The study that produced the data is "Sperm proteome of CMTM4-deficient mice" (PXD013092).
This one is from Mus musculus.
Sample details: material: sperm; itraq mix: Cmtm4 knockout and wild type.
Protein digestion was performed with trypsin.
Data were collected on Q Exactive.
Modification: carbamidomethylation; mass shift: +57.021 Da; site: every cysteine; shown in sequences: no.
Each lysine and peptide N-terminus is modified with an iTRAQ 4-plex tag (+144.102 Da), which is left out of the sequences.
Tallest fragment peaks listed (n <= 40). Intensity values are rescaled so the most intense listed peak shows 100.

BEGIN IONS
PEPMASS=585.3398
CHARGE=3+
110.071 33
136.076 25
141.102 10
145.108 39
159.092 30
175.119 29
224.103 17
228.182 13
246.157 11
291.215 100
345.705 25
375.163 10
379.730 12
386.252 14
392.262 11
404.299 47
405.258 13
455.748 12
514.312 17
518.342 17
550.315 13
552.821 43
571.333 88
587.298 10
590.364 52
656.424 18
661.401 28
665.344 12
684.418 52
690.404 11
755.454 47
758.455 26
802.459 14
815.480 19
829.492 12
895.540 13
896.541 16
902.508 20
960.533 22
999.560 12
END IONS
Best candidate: LQQGIAPSGPAGELK - 99%
Modified residues: only the fixed ones
Error: -0.1 ppm
Cleavages seen: 12 of 14
Taxon: Mus musculus
Measured neutral mass: 1752.998 Da
Residues whose order the peaks leave open: L1-Q2, G12-E13
Ion assignments: 291.215 (y1); 571.333 (b4); 590.364 (y4); 684.418 (b5); 404.299 (y2); 755.454 (b6); 145.108 (cleaved tag); 661.401 (y5); 758.455 (y6); 902.508 (y8); 815.480 (y7); 656.424 (a5); 514.312 (b3); 386.252 (b2); 999.560 (y9); 379.730 (y6++)